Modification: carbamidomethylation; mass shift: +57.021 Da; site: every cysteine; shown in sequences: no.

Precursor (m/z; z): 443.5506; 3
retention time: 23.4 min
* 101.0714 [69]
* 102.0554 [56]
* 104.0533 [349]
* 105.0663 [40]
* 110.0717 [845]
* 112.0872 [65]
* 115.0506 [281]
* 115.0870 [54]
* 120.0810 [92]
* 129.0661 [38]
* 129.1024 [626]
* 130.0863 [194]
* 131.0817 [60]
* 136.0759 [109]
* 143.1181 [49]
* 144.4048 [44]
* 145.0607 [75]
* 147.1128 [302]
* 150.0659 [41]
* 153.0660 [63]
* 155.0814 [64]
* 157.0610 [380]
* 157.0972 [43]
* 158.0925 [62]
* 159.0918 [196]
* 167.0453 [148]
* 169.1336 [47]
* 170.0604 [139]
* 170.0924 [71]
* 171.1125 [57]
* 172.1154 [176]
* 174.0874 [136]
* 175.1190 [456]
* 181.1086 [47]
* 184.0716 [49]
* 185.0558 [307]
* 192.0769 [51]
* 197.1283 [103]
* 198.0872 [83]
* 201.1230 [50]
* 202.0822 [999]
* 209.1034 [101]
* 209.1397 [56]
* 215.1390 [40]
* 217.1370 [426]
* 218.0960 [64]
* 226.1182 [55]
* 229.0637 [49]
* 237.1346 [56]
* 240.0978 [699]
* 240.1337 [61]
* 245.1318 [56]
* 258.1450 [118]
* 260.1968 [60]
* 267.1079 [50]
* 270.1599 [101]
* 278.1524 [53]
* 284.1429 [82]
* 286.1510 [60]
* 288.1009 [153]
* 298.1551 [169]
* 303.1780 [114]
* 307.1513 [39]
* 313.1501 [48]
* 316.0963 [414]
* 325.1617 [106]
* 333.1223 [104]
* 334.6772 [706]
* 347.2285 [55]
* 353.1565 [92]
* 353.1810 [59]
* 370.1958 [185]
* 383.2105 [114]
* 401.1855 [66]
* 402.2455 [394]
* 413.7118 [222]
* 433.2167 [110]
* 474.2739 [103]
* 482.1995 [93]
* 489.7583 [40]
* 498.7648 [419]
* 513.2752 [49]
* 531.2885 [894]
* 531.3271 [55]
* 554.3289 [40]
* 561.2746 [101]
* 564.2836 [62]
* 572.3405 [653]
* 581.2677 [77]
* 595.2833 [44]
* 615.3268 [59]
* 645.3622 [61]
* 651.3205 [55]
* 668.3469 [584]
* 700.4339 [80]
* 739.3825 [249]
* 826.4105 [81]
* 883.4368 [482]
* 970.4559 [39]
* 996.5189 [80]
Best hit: SNMLGSAHEVQR
Match probability: 0.99
Calculated monoisotopic mass: 1327.6303 Da; Mass error: -0.2 ppm; Share of listed intensity explained: 58%; Backbone bonds with an ion: 10 of 11; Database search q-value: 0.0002; From protein: Spectrin alpha chain, non-erythrocytic 1 (SPTAN1, A0A671Y1K4); Measured neutral mass: 1327.630 Da
Ion assignments:
m/z 101.0714: immonium Q
m/z 102.0554: immonium E
m/z 104.0533: immonium M
m/z 110.0717: immonium H
m/z 112.0872: immonium R-NH3
m/z 143.1181: internal-LG-CO
m/z 145.0607: internal-GS
m/z 158.0925: y1-NH3
m/z 171.1125: internal-LG
m/z 174.0874: a2
m/z 175.1190: y1
m/z 181.1086: internal-AH-CO
m/z 184.0716: b2-H2O
m/z 185.0558: b2-NH3
m/z 202.0822: b2
m/z 209.1034: internal-AH
m/z 217.1370: internal-ML-CO
m/z 240.1337: internal-LGS-H2O
m/z 245.1318: internal-ML
m/z 258.1450: internal-LGS
m/z 267.1079: internal-HE
m/z 286.1510: y2-NH3
m/z 303.1780: y2
m/z 316.0963: b3-NH3
m/z 333.1223: b3
m/z 334.6772: y5(2+)
m/z 353.1565: internal-GSAH
m/z 370.1958: y6(2+)
m/z 402.2455: y3
m/z 413.7118: y7(2+)
m/z 433.2167: y8-H2O(2+)
m/z 489.7583: y9-H2O(2+)
m/z 498.7648: y9(2+)
m/z 513.2752: y4-H2O
m/z 531.2885: y4
m/z 564.2836: y10(2+)
m/z 651.3205: y5-NH3
m/z 668.3469: y5
m/z 739.3825: y6
m/z 826.4105: y7
m/z 883.4368: y8
m/z 996.5189: y9

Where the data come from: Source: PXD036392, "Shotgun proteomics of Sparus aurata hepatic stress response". Sample origin: Sparus aurata. Proteolysis was carried out with trypsin. The instrument used was Q Exactive.